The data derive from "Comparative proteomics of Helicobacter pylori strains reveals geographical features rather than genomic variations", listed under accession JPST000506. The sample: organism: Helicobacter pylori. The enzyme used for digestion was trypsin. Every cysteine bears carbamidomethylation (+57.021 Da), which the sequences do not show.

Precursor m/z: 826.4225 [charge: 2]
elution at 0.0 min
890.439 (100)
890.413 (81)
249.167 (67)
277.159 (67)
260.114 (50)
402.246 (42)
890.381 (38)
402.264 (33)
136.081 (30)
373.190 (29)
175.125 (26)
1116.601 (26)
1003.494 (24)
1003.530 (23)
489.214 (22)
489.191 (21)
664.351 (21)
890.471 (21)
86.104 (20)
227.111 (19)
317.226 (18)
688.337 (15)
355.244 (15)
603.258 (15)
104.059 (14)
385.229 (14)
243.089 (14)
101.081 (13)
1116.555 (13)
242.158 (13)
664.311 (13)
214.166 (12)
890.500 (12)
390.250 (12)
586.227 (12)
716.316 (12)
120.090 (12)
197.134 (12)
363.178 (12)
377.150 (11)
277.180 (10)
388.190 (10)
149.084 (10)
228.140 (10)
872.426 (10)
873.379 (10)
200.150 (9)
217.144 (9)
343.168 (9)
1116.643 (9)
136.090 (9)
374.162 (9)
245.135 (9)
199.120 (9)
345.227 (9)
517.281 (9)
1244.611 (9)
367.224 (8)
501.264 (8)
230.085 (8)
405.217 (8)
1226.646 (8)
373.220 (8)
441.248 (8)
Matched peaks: b2 (277.159), int FDN (377.150), y3-NH3 (385.229), y6-H2O++ (388.190), y3 (402.246), y4 (517.281), y5 (664.351), y7-H2O (872.426), y7 (890.439), y8 (1003.530), y9 (1116.601), y10-H2O (1226.646)
Possible identities:
  YLMQLIPEFDNIR 98%
Mods: none | Elemental formula: C76H118N18O21S | Calculated mass: 1650.8440 Da | Precursor mass error: -8.2 ppm | Intensity explained: 28% | Bond coverage: 7 of 12 | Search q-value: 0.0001 | Protein's organism: Helicobacter pylori